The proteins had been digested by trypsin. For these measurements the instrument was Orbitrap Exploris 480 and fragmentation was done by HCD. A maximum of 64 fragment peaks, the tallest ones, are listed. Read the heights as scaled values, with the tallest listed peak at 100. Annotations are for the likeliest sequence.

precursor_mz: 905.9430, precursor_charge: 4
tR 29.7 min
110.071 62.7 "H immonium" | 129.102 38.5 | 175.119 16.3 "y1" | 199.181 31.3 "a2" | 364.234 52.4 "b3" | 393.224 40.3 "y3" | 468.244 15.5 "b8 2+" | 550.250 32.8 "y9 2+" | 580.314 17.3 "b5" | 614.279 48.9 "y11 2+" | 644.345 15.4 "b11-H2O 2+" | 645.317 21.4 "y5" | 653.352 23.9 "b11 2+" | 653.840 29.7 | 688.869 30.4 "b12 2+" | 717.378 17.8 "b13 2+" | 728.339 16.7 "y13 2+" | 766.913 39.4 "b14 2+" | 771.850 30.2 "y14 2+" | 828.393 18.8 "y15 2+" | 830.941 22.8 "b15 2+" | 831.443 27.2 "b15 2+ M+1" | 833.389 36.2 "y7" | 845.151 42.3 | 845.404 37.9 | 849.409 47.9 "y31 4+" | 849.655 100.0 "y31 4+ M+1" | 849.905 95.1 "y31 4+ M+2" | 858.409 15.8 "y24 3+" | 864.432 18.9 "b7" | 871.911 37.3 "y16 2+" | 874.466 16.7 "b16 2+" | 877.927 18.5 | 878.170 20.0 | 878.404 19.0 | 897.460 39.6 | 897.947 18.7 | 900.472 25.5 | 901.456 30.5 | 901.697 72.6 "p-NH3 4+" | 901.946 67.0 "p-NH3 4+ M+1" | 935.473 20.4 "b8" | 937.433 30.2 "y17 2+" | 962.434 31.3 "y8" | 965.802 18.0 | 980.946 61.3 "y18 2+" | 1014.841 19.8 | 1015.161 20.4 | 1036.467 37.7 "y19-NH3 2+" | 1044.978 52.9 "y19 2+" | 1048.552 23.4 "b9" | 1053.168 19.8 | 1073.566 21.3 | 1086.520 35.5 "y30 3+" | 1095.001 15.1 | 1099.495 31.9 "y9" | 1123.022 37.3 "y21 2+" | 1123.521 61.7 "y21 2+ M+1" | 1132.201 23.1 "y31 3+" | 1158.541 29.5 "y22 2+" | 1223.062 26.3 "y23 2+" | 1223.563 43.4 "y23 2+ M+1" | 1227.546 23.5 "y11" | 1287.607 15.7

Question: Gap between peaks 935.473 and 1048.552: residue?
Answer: It works out to 113.079, which fits leucine or isoleucine (L/I) (residue mass 113.084).

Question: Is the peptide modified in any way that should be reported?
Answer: No, none.

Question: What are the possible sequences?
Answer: LLHTDFHALKEAGVQSMSLSLDGAHESTHDAFR
Confidence: confident